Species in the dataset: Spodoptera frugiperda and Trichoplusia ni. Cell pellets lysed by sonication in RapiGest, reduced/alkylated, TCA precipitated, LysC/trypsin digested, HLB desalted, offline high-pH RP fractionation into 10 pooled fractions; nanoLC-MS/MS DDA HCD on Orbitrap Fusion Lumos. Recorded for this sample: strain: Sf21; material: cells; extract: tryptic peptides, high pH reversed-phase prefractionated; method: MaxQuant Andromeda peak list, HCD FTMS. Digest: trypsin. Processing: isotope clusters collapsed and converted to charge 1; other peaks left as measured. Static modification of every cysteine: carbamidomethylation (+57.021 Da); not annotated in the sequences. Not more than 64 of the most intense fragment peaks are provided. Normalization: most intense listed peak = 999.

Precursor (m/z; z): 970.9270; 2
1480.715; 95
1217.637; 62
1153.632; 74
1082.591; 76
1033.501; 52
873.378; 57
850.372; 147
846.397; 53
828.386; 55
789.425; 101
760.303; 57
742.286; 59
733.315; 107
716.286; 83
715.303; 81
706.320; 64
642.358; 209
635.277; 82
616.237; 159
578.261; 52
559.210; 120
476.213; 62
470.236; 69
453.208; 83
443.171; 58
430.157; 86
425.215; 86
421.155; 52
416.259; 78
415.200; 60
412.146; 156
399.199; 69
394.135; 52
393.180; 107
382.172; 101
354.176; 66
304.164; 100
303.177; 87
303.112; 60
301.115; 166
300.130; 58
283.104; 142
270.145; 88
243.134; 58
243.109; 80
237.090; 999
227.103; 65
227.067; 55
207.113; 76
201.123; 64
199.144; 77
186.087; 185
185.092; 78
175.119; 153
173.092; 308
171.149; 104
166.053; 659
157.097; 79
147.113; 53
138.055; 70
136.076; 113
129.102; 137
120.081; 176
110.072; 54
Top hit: EDGQFGVISACAAGGQGVAM[Oxidation] 0.90
Mods: oxidation on M20; Formula: C79H125N23O30S2; Monoisotopic mass: 1939.8404 Da; Observed mass: 1939.839 Da; Stretches of unproven order: E1-Q4, F5-V7, S9-A12, G15-Q16, G17-V18
Matched peaks: y1 at 166.053, y2 at 237.090, y4 at 393.180, y6 at 578.261, y7 at 635.277, y8 at 706.320, b4 at 430.157, b7 at 733.315, b8 at 846.397, y2-CH4SO at 173.092, b2-H2O at 227.067, b4-H2O at 412.146, b5-H2O at 559.210, b6-H2O at 616.237, b7-H2O at 715.303, b7-NH3 at 716.286, b8-H2O at 828.386, int. GV-CO at 129.102, int. GV at 157.097, int. GQ at 186.087, int. IS at 201.123, int. GGQ at 243.109, int. GGQG at 300.130, int. DGQ at 301.115, int. ACA at 303.112, int. FGV at 304.164, imm(F) at 120.081